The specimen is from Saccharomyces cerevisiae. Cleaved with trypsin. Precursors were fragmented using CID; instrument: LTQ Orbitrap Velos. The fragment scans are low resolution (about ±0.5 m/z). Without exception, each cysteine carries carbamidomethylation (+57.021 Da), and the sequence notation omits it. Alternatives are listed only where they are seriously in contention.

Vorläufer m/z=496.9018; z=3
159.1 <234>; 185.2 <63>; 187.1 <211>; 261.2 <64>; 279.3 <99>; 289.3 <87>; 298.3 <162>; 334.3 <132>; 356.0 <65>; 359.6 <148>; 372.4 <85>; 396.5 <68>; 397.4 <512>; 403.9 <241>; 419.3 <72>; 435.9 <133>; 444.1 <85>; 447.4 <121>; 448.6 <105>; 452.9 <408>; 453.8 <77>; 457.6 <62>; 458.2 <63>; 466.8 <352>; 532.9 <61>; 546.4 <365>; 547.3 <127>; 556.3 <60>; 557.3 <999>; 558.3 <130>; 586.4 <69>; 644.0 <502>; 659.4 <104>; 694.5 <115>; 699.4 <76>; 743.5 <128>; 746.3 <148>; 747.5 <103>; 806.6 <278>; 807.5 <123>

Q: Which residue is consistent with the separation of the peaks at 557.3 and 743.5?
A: For a gap of 186.2, the match is tryptophan (W), with residue mass 186.1.

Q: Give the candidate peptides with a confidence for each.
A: TTDHQYWCVLR[+10.0083] [99%]

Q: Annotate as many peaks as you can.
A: 159.1 immonium W, 279.3 y4++, 298.3 y2, 372.4 y5++, 397.4 y3, 466.8 b7++, 557.3 y4, 558.3 y4 iso1, 586.4 y8++, 644.0 y9++, 694.5 y10++, 743.5 y5, 746.3 b6

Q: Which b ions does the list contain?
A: b6 and b7.

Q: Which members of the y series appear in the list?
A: y2, y3, y4, y5, y8, y9 and y10.

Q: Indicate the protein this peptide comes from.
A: Pleckstrin homology domain protein OPY1 (OPY1, P38271), residues 66 to 76.